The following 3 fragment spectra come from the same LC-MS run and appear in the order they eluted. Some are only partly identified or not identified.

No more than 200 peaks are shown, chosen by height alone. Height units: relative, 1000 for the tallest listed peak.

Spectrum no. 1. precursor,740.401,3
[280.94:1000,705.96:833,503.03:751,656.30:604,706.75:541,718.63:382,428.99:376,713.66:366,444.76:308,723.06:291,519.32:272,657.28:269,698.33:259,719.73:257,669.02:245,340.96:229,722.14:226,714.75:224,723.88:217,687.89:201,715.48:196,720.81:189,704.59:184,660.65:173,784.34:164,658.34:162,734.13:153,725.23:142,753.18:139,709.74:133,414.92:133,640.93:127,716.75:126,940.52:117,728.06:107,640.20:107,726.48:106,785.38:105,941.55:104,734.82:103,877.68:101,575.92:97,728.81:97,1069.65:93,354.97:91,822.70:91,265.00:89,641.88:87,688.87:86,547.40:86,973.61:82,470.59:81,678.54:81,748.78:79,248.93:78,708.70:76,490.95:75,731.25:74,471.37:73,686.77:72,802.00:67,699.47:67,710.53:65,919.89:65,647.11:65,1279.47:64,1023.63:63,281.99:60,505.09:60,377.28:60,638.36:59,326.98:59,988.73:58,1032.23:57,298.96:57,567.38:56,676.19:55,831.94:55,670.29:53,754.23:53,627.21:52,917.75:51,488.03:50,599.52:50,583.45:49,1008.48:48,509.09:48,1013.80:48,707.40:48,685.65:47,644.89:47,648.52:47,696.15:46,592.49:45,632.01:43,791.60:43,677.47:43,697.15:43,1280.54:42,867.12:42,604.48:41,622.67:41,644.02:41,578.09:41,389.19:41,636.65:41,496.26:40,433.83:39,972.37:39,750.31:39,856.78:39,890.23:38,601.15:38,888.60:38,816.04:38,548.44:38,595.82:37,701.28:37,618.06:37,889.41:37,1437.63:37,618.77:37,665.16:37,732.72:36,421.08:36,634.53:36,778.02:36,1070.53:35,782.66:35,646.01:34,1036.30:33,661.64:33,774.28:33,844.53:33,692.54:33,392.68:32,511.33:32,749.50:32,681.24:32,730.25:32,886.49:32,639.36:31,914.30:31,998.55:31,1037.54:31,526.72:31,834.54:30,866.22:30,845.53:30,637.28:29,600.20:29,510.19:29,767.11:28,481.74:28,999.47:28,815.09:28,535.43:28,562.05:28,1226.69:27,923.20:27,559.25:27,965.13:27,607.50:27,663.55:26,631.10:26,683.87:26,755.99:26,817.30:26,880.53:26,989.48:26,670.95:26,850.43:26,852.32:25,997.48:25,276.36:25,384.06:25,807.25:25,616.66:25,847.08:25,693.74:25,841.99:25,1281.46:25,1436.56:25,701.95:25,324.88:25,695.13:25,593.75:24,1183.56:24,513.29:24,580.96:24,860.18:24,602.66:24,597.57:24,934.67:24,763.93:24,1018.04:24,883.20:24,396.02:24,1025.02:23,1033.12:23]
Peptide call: [+57.0215]-RSHAEDLGNLEGVKPAVLTR [unlikely]; else RSH[+57.0215]AEDLGNLEGVKPAVLTR [unlikely]; else RSHAE[+57.0215]DLGNLEGVKPAVLTR [unlikely]
Too few site-determining ions to place the modification firmly.
Measured neutral mass: 2218.181 Da
Interpreted peaks under the best match:
519.32,b9²⁺
575.92,b10²⁺
656.30,y6
657.28,y6+i
718.63,b13²⁺
734.13,y14²⁺
753.18,b6
754.23,b6+i
784.34,y7
785.38,y7+i
940.52,y9
1069.65,y10
1070.53,y10+i

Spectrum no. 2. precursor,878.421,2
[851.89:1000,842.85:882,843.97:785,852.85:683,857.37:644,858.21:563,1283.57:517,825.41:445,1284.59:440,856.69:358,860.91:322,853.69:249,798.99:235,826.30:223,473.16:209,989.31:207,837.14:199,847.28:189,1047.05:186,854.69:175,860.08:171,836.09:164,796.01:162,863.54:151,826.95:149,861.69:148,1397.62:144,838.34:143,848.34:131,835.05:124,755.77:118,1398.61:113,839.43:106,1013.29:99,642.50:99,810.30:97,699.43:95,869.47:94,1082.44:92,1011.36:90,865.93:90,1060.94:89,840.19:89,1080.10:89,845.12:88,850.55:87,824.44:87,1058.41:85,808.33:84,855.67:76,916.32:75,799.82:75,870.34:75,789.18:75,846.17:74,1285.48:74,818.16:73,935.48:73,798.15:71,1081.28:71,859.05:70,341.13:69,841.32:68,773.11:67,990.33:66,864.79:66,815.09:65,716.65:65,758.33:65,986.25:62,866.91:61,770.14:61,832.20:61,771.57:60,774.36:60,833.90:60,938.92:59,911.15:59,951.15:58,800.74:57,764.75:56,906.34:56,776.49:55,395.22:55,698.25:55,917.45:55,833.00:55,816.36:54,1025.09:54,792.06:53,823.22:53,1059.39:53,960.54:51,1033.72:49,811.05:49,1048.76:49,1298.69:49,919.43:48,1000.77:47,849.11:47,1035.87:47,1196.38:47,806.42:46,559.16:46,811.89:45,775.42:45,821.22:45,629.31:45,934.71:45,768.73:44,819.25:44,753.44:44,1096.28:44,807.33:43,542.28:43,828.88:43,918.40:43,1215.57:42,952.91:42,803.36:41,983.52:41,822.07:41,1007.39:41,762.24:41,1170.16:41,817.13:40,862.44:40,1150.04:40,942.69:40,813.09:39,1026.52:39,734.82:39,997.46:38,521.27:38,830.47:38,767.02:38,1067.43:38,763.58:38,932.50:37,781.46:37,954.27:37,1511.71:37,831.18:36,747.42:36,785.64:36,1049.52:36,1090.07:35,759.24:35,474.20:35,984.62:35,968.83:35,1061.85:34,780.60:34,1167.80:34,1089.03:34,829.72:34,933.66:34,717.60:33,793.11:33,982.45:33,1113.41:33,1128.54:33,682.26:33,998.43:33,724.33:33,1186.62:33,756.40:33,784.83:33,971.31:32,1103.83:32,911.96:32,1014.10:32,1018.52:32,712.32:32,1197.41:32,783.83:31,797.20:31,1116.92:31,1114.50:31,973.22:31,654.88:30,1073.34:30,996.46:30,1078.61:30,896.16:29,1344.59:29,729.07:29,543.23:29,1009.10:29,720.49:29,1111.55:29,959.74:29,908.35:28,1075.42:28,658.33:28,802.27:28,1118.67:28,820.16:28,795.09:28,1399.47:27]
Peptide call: [+57.0215]-STLNPQWNESFTFK [unlikely]
Measured neutral mass: 1754.827 Da
Interpreted peaks:
395.22,y3
473.16,b4
474.20,b4+i
629.31,y5
642.50,y10²⁺
699.43,y11²⁺
755.77,y12²⁺
758.33,y6
759.24,y6+i
869.47,prec-H2O²⁺
1058.41,y8
1059.39,y8+i
1283.57,y10
1284.59,y10+i
1344.59,b11-NH3
1397.62,y11
1398.61,y11+i

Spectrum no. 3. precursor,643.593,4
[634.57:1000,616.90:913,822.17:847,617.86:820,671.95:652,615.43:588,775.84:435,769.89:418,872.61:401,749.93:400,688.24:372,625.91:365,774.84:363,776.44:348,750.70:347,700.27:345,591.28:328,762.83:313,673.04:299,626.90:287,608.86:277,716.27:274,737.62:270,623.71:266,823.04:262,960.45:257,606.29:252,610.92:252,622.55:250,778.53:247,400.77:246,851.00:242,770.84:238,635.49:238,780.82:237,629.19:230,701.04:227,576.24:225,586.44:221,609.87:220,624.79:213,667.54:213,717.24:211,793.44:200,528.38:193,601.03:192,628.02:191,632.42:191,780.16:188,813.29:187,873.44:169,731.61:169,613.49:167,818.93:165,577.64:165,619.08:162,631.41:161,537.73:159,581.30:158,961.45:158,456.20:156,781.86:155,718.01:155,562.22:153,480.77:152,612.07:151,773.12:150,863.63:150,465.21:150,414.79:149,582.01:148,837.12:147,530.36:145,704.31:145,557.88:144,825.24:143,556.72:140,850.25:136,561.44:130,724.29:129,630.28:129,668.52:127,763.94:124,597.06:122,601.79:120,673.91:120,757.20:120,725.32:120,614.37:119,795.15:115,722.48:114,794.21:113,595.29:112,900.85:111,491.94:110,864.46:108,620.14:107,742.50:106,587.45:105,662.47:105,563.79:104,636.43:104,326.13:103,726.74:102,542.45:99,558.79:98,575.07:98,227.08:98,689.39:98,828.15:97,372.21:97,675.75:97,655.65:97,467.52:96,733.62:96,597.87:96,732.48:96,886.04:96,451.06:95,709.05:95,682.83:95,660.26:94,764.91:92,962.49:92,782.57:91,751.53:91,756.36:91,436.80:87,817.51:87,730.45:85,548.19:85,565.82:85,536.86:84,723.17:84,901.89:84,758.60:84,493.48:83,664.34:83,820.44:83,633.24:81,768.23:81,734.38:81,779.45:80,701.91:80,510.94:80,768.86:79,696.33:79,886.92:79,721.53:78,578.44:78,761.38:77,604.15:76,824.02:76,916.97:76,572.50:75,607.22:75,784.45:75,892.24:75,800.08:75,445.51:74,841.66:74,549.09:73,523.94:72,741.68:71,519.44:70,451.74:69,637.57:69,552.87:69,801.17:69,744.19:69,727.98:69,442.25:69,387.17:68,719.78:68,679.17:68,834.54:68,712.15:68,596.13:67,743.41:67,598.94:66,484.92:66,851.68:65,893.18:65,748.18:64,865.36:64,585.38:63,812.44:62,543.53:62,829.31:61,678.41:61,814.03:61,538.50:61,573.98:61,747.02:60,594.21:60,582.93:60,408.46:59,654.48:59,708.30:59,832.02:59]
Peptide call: VFNH[+57.0215]C[+57.0215]LTGSGVIDWLVSNKLVR [possible]; else [+57.0215]-VFNHC[+57.0215]LTGSGVIDWLVSNKLVR [unlikely]
Too few site-determining ions to place the modification firmly.
Measured neutral mass: 2570.343 Da
Interpreted peaks under the best match:
615.43,b11²⁺
671.95,y11²⁺ or b12²⁺
749.93,y13²⁺
775.84,y20³⁺
822.17,y15²⁺
872.61,y16²⁺

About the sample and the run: Proteolysis: trypsin. MS/MS fragmentation: CID. MS2 resolution: low (0.5 m/z tolerance).